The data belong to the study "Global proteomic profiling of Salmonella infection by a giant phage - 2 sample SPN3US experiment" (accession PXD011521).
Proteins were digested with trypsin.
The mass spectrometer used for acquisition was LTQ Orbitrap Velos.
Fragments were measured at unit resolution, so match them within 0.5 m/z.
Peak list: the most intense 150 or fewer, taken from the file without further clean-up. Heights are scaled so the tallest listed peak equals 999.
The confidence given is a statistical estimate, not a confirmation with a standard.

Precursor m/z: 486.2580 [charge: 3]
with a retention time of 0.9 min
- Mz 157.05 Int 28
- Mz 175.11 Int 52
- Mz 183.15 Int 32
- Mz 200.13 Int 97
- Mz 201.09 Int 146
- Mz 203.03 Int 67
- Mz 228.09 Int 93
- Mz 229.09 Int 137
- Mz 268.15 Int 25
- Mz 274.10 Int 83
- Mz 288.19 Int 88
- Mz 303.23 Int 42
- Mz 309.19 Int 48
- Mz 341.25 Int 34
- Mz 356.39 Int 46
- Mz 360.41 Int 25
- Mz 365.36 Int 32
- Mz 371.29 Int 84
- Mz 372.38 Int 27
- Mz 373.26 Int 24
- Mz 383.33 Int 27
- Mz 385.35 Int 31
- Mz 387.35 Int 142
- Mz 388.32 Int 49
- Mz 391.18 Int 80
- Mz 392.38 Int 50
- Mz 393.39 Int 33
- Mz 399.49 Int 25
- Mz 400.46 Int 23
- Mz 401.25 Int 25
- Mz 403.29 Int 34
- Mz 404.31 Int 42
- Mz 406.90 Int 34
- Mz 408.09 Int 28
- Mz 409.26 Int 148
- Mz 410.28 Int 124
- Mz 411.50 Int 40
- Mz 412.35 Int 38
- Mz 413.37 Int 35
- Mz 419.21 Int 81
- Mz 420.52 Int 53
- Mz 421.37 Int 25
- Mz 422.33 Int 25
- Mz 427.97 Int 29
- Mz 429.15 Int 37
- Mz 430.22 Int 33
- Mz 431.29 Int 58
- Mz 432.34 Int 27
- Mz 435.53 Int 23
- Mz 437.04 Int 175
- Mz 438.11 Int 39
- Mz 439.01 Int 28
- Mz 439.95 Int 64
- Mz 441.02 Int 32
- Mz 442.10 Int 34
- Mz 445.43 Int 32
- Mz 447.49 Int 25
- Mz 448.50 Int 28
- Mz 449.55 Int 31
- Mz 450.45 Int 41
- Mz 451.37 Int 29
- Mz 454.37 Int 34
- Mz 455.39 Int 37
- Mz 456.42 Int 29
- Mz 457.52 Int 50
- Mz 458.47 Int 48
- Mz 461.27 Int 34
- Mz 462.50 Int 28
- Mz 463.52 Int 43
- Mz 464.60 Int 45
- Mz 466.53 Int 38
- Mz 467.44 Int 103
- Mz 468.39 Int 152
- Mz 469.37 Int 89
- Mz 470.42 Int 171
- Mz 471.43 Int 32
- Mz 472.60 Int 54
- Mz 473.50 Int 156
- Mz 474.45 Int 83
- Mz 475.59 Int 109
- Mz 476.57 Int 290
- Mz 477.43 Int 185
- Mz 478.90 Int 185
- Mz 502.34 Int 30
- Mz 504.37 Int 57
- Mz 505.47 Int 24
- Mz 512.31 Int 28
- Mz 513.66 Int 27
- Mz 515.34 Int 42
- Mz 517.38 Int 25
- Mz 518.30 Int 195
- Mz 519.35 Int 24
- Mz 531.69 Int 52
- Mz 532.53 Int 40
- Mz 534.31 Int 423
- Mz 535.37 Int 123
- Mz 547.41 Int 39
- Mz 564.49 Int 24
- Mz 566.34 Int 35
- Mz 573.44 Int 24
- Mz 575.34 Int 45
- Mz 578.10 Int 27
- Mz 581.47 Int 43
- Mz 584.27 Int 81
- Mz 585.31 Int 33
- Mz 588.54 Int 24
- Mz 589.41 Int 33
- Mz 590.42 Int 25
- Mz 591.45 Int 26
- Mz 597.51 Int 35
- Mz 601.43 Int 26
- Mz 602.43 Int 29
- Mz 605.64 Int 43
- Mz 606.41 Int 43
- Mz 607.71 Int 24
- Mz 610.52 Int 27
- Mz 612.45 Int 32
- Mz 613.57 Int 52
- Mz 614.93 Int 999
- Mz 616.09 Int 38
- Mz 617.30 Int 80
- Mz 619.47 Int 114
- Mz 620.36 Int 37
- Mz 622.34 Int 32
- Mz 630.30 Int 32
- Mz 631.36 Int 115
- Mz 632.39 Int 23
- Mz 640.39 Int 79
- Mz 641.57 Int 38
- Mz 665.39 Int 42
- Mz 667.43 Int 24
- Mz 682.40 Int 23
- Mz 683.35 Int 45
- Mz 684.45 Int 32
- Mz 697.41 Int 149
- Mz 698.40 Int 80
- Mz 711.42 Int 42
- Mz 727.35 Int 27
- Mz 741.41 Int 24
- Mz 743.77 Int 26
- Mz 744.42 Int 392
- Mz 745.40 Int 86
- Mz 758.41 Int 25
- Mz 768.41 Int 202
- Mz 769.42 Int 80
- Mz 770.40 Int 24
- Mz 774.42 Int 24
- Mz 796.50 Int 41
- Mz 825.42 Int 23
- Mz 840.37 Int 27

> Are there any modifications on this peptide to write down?
No, nothing to report.

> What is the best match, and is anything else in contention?
DIPQSVSIVSQQR 0.99

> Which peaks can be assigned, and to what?
175.11 (y1+), 201.09 (a2+), 229.09 (b2+), 303.23 (y2+), 409.26 (y7++), 431.29 (y3+), 470.42 (b9++), 518.30 (y4+), 519.35 (y4+ isotope), 614.93 (y11++), 617.30 (y5+), 640.39 (b6+), 641.57 (b6+ isotope), 727.35 (b7+)

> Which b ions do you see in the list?
b2, b6, b7 and b9.

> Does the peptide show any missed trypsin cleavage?
No, none.

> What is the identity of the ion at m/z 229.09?
At m/z 229.09: b2+, corresponding to the first 2 residues (DI), charge 1+.